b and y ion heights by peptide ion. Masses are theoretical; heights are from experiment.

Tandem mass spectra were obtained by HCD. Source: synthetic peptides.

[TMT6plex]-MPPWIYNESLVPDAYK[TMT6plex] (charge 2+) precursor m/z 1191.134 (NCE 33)
(361.211,4799) (b1)
(376.276,1999) (y1)
(458.263,600) (b2)
(539.339,1000) (y2)
(610.376,4699) (y3)
(741.396,900) (b4)
(822.456,9301) (y5)
(854.480,1100) (b5)
(921.524,1700) (y6)
(1011.033,9999) (y15^2)
(1017.543,600) (b6)
(1034.608,500) (y7)
(1121.640,1000) (y8)
(1250.683,400) (y9)
(1260.628,600) (b8)
(1347.661,600) (b9)
(1364.726,900) (y10)
(1460.745,600) (b10)
(1527.789,1100) (y11)
(1559.813,1100) (b11)

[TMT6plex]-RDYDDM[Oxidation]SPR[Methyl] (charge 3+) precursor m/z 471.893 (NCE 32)
(189.135,1200) (y1)
(193.639,200) (b1^2)
(251.153,4399) (b2^2)
(260.631,100) (y4^2)
(286.187,2400) (y2)
(318.145,100) (y5^2)
(332.684,400) (b3^2)
(373.219,2400) (y3)
(390.198,7997) (b4^2)
(447.711,9999) (b5^2)
(520.255,3300) (y4)
(521.229,700) (b6^2)
(564.745,1600) (b7^2)
(613.271,200) (b8^2)
(635.282,900) (y5)
(750.309,200) (y6)

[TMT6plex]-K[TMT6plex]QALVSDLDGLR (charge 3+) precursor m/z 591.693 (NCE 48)
(175.119,6201) (y1)
(288.203,300) (y2)
(294.218,1500) (b1^2)
(345.224,9999) (y3)
(358.247,3999) (b2^2)
(393.766,4899) (b3^2)
(450.308,2600) (b4^2)
(460.251,300) (y4)
(499.842,900) (b5^2)
(543.358,400) (b6^2)
(573.336,1999) (y5)
(587.428,600) (b1)
(600.871,2400) (b7^2)
(688.362,200) (y6)
(714.927,200) (b9^2)
(715.487,500) (b2)
(775.394,400) (y7)
(786.524,300) (b3)
(874.463,300) (y8)
(899.608,100) (b4)
(987.547,100) (y9)
(1058.584,200) (y10)
(1186.643,100) (y11)